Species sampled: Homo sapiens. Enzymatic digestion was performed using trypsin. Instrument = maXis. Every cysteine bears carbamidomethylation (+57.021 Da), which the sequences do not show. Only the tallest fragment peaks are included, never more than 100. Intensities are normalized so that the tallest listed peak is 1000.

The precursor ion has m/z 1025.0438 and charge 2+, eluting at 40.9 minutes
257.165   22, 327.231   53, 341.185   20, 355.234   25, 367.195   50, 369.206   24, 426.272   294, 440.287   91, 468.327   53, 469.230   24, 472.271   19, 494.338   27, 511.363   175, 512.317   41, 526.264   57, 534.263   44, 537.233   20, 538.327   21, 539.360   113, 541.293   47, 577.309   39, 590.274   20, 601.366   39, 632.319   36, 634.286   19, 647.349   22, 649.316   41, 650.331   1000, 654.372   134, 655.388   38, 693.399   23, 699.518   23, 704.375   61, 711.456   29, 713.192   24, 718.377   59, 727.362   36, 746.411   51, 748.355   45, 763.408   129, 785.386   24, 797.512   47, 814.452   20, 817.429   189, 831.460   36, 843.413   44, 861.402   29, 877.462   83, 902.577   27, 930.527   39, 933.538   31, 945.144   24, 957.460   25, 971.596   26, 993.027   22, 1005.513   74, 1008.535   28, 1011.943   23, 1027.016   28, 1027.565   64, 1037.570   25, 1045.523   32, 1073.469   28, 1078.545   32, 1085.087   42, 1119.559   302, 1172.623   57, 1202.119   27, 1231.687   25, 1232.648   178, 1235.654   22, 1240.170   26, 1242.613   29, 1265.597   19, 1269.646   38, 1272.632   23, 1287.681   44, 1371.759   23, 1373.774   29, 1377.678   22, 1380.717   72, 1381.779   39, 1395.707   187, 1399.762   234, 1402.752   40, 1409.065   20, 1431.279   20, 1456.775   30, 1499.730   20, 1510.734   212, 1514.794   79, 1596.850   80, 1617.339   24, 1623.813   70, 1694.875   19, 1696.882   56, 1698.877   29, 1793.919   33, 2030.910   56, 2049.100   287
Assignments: y5 650.331, y9 1119.559, b5 426.272, b13 1399.762, y12 1510.734, y11 1395.707, y10 1232.648, a6 511.363, b7 654.372, y6 763.408, b6 539.360, y7 877.462, y8 1005.513, y13 1623.813, b10-NH3 1027.565, b11 1172.623, y3 367.195, b9 930.527, b12-NH3 1269.646, y15 1793.919, b4 355.234, a13 1371.759, y14 1694.875
Best candidate: AALVAIDYINQNLPWGYK (high)
Bonds covered: 12 of 17; Protein: Alpha-2-HS-glycoprotein (AHSG, P02765); Protein's organism: Homo sapiens; Neutral mass: 2048.073 Da; Termini: one end was not made by the enzyme; Residues the ladder does not order: A1-L3, P14-W15, G16-K18